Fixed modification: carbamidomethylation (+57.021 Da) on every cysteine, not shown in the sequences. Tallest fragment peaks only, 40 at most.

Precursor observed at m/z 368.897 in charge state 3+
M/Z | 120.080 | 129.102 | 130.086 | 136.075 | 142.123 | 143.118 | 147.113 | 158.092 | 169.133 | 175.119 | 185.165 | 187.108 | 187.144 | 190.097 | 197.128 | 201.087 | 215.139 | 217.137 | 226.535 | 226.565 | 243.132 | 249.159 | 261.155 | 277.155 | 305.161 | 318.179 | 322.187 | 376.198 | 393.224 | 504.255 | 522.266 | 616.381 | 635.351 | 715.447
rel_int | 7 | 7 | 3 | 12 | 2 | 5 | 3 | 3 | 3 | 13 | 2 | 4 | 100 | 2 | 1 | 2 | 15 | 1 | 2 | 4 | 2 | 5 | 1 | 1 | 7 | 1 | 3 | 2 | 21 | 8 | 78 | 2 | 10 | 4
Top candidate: IYLVNKINK [90%]
Chemical formula: C52H89N13O13
Calculated monoisotopic mass: 1103.6703 Da
Intensity explained: 11%
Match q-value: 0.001
Source protein: Uncharacterized protein (Ferpe_0376, H9UAH3)
Position in protein: 306-314
Measured neutral mass: 1103.669 Da
Residues the ladder does not order: I1-Y2, N5-I7
Ions assigned:
* 129.102 = y1-H2O
* 130.086 = y1-NH3
* 136.075 = imm. Y
* 147.113 = y1
* 249.159 = a2
* 261.155 = y2
* 277.155 = b2
* 616.381 = y5
* 715.447 = y6

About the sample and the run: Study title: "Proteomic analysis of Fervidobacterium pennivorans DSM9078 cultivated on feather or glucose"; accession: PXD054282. Organism: Fervidobacterium pennivorans DSM 9078. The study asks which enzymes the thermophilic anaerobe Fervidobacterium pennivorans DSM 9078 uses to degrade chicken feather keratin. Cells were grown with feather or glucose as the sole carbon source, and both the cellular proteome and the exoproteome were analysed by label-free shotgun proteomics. Recorded for this sample: strain: DSM 9078; genome: CP003260. Protein cleavage by trypsin. MS instrument: Orbitrap Exploris 480.